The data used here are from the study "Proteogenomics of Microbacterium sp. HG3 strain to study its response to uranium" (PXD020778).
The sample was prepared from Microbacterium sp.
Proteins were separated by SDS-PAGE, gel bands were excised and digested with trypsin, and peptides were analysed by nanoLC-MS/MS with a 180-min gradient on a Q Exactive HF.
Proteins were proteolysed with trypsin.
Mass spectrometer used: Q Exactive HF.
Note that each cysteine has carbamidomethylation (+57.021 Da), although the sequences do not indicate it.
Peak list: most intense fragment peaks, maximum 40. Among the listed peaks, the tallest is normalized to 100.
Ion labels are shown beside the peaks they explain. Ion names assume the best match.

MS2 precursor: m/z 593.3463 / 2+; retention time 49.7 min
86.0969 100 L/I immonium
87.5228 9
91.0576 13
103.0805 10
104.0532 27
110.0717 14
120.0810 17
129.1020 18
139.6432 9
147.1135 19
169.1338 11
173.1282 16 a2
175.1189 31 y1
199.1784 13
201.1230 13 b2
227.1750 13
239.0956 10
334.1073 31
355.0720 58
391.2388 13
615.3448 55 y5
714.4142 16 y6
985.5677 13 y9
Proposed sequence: VTSALVPLTER 90%
Mods: none
Molecular formula: C52H92N14O17
Backbone bonds with an ion: 4 of 10
Measured neutral mass: 1184.678 Da